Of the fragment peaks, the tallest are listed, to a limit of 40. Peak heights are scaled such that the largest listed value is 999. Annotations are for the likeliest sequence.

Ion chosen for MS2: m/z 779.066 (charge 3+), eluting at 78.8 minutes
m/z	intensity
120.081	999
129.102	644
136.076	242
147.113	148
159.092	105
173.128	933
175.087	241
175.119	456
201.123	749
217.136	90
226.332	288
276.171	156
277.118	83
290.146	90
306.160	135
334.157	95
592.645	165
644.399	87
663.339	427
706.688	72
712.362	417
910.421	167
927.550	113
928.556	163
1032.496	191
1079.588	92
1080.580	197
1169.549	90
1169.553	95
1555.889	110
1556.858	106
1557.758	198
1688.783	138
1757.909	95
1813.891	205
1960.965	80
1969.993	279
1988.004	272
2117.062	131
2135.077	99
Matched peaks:
ion	m/z
y1	175.119
y2	290.146
y7	910.421
y17	1988.004
y17+++	663.339
y18	2135.077
y18+++	712.362
b2	201.123
y15-H2O	1757.909
y17-H2O	1969.993
y18-H2O	2117.062
a2	173.128
F immonium	120.081
Best candidate: TVFPDAIIIRPSDMFGREDR
Confidence: 0.90
PTMs: none; Calculated mass: 2334.1791 Da; Bond coverage: 5 of 19; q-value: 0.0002; From protein: NADH dehydrogenase [ubiquinone] 1 alpha subcomplex subunit 9, mitochondrial (Ndufa9, Q5BK63); Position in protein: 193-212; Organism: Rattus norvegicus; Order taken from the database: T1-V2, P4-D13, M14-E18

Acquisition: The sample was prepared from Rattus norvegicus. Experimental condition: strain: Brown Norway; material: visual cortex; treatment: orchiectomy. The digest was prepared with trypsin. The data come from Orbitrap Exploris 480.